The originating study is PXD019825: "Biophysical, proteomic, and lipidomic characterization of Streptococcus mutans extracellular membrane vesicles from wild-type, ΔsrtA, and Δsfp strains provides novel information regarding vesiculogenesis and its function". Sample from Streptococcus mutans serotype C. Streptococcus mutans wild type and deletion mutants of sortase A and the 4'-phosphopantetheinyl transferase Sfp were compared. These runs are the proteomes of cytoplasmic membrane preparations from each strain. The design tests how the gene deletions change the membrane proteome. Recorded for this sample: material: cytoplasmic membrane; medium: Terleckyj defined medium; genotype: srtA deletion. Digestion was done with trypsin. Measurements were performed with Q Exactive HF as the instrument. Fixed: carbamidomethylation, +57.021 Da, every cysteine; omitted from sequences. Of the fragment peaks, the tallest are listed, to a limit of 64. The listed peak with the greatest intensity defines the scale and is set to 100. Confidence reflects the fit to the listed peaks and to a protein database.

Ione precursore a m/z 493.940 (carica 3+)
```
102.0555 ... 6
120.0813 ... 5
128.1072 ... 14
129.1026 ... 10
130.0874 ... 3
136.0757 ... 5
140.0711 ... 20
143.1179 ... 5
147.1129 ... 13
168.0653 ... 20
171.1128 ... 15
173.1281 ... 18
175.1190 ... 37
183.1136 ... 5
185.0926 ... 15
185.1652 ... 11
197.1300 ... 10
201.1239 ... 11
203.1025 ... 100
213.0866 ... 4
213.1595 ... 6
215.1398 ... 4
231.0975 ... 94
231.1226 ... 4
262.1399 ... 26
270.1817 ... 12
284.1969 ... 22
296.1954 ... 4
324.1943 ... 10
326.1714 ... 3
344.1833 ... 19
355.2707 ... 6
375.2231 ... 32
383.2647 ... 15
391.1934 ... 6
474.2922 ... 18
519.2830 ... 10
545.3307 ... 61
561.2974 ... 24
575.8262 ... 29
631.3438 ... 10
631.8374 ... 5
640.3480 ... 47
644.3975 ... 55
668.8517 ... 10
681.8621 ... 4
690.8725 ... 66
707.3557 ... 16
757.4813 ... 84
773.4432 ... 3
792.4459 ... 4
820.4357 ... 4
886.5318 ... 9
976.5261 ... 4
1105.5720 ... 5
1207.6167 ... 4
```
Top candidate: VTELLELVGLTDR, carrying a sodium ion in place of a proton (+21.982 Da) at an undetermined site, good
Species: Streptococcus mutans
Explained peaks:
```
102.0555 ... 6 (Imm-E)
120.0813 ... 5 (none)
128.1072 ... 14 (none)
129.1026 ... 10 (none)
130.0874 ... 3 (none)
136.0757 ... 5 (none)
140.0711 ... 20 (none)
143.1179 ... 5 (none)
147.1129 ... 13 (none)
168.0653 ... 20 (none)
171.1128 ... 15 (none)
173.1281 ... 18 (a2)
175.1190 ... 37 (y1)
183.1136 ... 5 (b2-H2O)
185.0926 ... 15 (none)
185.1652 ... 11 (none)
197.1300 ... 10 (none)
201.1239 ... 11 (b2)
203.1025 ... 100 (none)
213.0866 ... 4 (none)
213.1595 ... 6 (none)
215.1398 ... 4 (none)
231.0975 ... 94 (none)
231.1226 ... 4 (none)
262.1399 ... 26 (none)
270.1817 ... 12 (internal LVG)
284.1969 ... 22 (none)
296.1954 ... 4 (none)
324.1943 ... 10 (none)
326.1714 ... 3 (internal TEL-H2O)
344.1833 ... 19 (internal TEL)
355.2707 ... 6 (none)
375.2231 ... 32 (none)
383.2647 ... 15 (internal LVGL)
391.1934 ... 6 (y3)
474.2922 ... 18 (none)
519.2830 ... 10 (y9^2)
545.3307 ... 61 (none)
561.2974 ... 24 (y5)
575.8262 ... 29 (y10^2)
631.3438 ... 10 (y11-H2O^2)
631.8374 ... 5 (y11-NH3^2)
640.3480 ... 47 (y11^2)
644.3975 ... 55 (none)
668.8517 ... 10 (none)
681.8621 ... 4 (y12-H2O^2)
690.8725 ... 66 (y12^2)
707.3557 ... 16 (b6)
757.4813 ... 84 (none)
773.4432 ... 3 (y7)
792.4459 ... 4 (a7)
820.4357 ... 4 (b7)
886.5318 ... 9 (none)
976.5261 ... 4 (b9)
1105.5720 ... 5 (none)
1207.6167 ... 4 (none)
```